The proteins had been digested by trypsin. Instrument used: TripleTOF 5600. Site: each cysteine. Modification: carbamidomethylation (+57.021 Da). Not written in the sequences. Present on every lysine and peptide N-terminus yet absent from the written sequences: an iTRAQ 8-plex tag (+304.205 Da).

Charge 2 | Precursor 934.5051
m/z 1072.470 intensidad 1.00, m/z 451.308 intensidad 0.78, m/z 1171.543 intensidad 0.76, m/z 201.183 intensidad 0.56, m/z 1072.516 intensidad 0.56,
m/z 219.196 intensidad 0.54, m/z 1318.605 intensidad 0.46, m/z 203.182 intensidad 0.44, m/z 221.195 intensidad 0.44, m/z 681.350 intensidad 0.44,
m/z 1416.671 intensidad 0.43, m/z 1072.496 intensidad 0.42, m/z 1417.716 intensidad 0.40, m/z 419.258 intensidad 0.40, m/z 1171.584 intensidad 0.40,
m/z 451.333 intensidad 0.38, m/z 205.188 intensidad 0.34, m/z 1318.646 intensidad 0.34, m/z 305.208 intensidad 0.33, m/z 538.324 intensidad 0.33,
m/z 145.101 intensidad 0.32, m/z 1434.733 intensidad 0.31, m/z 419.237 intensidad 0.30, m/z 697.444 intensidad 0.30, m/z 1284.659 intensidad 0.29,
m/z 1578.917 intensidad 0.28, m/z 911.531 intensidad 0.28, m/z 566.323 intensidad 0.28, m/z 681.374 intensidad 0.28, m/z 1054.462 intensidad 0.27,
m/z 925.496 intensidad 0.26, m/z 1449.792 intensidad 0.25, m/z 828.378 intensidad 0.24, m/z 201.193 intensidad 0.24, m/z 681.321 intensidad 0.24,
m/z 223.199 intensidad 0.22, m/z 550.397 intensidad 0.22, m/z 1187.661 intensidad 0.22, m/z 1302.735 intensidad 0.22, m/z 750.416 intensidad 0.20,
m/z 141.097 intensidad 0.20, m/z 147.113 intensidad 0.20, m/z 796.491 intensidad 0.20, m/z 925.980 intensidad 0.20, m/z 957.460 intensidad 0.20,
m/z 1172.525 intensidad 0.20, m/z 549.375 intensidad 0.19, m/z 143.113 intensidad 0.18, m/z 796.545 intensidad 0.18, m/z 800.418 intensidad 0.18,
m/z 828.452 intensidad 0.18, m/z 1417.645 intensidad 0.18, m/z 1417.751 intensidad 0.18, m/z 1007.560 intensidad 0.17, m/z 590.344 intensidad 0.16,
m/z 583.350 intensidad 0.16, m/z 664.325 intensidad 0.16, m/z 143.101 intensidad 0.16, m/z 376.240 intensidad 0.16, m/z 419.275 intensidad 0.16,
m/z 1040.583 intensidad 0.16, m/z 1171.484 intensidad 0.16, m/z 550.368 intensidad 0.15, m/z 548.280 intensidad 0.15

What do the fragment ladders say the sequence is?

Neutral precursor mass: 1866.996 Da, from m/z 934.5051 at charge 2+.

b series, N-terminal end first, starting from the mass of a proton (1.007):
b1 419.258: +418.251 = N with the terminal +304.21
b2 566.323: +147.065 = F
b3 681.350: +115.027 = D
b5 957.460: +276.110 = a gap consistent with E + F
b6 1072.496: +115.036 = D
b8 1318.646: +246.150 = a gap consistent with F + V
b9 1417.716: +99.070 = V
What is left from the last b ion to MH+ less water: 432.28 = K(+304.21)

Reading, N- to C-terminus: NFD(276.110 Da)D(246.150 Da)VK (unresolved stretches are given as masses).

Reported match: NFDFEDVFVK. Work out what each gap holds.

FE weighs 276.111, for the gap of 276.110.
VF weighs 246.137, for the gap of 246.150.
Calculated mass 1866.998 Da; observed 1866.996 Da.

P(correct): 99%
Fragment ions: 1171.543 = b7 | 681.350 = b3 | 1072.496 = b6 | 1417.716 = b9 | 419.258 = b1 | 1318.646 = b8 | 538.324 = a2 | 697.444 = y3 | 1284.659 = y8-18 | 566.323 = b2 | 1054.462 = b6-18 | 925.496 = parent-18^2 | 550.397 = y2 | 1187.661 = y7 | 925.980 = parent-17^2 | 957.460 = b5 | 664.325 = b3-17 | 1040.583 = y6